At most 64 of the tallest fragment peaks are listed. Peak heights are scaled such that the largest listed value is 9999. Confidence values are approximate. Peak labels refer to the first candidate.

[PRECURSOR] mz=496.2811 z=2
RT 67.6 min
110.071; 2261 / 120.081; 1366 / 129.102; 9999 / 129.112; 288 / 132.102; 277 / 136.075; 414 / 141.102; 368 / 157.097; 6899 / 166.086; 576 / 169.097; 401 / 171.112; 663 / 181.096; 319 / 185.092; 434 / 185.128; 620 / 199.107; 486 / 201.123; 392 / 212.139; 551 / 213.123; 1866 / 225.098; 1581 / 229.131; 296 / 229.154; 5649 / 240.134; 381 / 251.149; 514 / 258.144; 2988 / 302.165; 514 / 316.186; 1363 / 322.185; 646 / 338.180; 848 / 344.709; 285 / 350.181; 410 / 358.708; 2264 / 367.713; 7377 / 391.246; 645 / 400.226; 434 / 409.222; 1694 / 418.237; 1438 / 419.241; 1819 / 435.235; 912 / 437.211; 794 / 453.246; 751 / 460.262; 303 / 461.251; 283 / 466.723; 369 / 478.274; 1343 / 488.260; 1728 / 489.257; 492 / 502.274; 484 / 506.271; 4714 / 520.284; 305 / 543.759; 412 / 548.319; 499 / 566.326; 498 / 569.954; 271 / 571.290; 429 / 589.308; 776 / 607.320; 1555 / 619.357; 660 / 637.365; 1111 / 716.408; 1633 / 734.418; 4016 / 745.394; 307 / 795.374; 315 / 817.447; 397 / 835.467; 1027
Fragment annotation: 132.10: y1 +L, 229.15: y2 +P, 316.19: y3 +S, 453.25: y4 +H, 566.33: y5 +L, 637.37: y6 +A, 734.42: y7 +P, 367.71: y7^2, 835.47: y8 +T, 418.24: y8^2, 157.10: b2 +GV, 258.14: b3 +T, 435.24: y4-18, 548.32: y5-18, 619.36: y6-18, 716.41: y7-18, 358.71: y7-18^2, 817.45: y8-18, 240.13: b3-18, 745.39: b8-18, 129.10: a2, 141.10: internal PA-28, 169.10: internal PA, 171.11: internal TP-28, 181.10: internal TP-18, 185.09: internal SP, 185.13: internal AL, 199.11: internal TP, 201.12: internal VT, 225.10: internal HS, 251.15: internal LH, 322.19: internal ALH, 338.18: internal LHS, 409.22: internal ALHS, 419.24: internal PALH, 506.27: internal PALHS, 110.07: imm. H
Peptide: GVTPALHSPL
Match confidence: 0.99
Molecular formula: C45H74N12O13
Explained intensity: 80%
Bonds covered: 8 of 9
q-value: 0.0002

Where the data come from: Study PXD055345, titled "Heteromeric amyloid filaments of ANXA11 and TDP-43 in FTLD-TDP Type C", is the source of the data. The sample originates from Homo sapiens. Sample conditions: material: prefrontal cortex, sarkosyl-insoluble filament extract; clinical group: FTLD-TDP type C; extract: sarkosyl-insoluble, chymotrypsin digest; fraction: 4. Protease used: chymotrypsin. Mass spectrometer Q Exactive Plus, fragmentation HCD.